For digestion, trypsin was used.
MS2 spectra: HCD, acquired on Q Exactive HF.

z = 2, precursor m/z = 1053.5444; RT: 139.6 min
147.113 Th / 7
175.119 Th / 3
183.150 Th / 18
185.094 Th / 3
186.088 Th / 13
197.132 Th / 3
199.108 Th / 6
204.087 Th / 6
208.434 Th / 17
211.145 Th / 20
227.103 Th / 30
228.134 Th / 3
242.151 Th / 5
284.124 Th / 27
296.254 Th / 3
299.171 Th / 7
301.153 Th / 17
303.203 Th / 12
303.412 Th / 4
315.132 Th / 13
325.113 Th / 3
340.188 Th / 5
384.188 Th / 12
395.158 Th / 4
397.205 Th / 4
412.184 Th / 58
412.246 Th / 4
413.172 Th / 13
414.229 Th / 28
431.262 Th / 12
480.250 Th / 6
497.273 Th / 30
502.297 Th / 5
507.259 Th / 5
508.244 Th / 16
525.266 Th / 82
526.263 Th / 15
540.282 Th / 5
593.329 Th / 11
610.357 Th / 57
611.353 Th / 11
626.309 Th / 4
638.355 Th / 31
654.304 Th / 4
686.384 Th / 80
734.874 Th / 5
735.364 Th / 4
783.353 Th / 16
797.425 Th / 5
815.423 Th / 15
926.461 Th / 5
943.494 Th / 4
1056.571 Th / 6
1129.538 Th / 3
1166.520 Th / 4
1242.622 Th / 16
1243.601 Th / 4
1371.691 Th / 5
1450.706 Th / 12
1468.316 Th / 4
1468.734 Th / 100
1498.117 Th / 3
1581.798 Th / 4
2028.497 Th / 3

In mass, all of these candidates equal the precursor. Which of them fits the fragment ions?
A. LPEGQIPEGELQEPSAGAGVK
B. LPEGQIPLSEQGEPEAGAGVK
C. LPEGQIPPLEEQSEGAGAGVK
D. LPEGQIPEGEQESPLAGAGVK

Which one? A, LPEGQIPEGELQEPSAGAGVK.

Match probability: 0.99
Annotated peaks:
| m/z | ion |
|---|---|
| 147.11 | y1 |
| 303.20 | y3 |
| 431.26 | y5 |
| 502.30 | y6 |
| 686.38 | y8 |
| 815.42 | y9 |
| 943.49 | y10 |
| 1056.57 | y11 |
| 1242.62 | y13 |
| 1371.69 | y14 |
| 1468.73 | y15 |
| 734.87 | y15 2+ |
| 1581.80 | y16 |
| 211.15 | b2 |
| 340.19 | b3 |
| 397.21 | b4 |
| 525.27 | b5 |
| 638.36 | b6 |
| 414.23 | y5-NH3 |
| 797.43 | y9-H2O |
| 926.46 | y10-NH3 |
| 1450.71 | y15-H2O |
| 507.26 | b5-H2O |
| 508.24 | b5-NH3 |
| 183.15 | a2 |
| 497.27 | a5 |
| 610.36 | a6 |
| 185.09 | int(PS) |
| 186.09 | int(GQ) |
| 199.11 | int(PE-CO) |
| 227.10 | int(PE) |
| 228.13 | int(AGV) |
| 242.15 | int(QI) |
| 284.12 | int(PEG) |
| 299.17 | int(GQI) |
| 315.13 | int(EGQ) |
| 384.19 | int(PSAGA) |
| 412.18 | int(PEGQ) |